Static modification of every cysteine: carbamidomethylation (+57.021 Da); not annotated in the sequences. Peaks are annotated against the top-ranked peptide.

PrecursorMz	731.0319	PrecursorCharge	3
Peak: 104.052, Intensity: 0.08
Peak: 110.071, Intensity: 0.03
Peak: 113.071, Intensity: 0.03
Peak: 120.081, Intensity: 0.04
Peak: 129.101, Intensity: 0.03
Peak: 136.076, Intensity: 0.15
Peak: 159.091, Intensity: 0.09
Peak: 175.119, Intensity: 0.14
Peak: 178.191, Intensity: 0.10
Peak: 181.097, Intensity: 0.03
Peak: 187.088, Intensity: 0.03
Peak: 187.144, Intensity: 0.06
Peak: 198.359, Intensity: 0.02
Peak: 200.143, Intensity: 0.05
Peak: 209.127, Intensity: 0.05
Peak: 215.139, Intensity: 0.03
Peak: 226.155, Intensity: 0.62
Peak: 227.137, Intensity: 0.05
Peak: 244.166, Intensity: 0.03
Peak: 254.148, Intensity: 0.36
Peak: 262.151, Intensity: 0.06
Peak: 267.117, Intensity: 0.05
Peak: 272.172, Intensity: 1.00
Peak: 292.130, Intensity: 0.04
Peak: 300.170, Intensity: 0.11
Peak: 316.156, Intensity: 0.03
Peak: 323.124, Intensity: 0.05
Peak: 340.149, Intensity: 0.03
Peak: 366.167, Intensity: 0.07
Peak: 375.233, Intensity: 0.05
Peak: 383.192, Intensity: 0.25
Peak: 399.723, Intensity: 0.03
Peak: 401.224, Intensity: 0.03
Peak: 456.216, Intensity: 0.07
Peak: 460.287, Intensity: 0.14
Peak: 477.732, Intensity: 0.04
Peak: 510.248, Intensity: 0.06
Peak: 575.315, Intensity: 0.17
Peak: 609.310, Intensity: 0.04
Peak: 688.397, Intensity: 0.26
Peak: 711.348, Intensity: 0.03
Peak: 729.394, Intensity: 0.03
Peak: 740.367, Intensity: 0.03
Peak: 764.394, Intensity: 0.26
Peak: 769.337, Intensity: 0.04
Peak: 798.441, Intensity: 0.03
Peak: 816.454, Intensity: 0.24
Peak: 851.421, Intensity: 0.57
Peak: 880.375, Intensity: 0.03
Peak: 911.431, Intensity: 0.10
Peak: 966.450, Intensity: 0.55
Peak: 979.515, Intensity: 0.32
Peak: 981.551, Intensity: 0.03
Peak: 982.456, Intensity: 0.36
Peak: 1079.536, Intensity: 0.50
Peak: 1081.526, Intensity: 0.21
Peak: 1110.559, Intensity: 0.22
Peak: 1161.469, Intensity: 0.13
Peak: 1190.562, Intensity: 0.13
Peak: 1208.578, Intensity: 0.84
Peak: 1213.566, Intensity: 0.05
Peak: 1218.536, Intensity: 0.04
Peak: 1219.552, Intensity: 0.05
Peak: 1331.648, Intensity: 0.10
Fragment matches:
ion	m/z
M immonium	104.05
H immonium	110.07
Y immonium	136.08
y1	175.12
y7-H2O^2+	399.72
b8^2+	456.22
y4	460.29
b4	510.25
y5	575.32
b5	609.31
y6	688.40
b6	740.37
y7-H2O	798.44
y7	816.45
b8	911.43
y8	979.52
b9	982.46
b10	1081.53
y9	1110.56
First choice: CVLHVMNGAVMYQIDSVVR [confident]
Modifications: only the fixed ones
Molecular formula: C94H155N27O27S3
Matched intensity: 28%
Observed mass: 2190.074 Da
Residues the ladder does not order: C1-H4, N7-G8, S16-V18

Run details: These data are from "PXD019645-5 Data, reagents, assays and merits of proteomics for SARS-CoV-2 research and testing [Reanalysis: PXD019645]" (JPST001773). Protease for the digest: trypsin. MS/MS acquired on Orbitrap Fusion Lumos.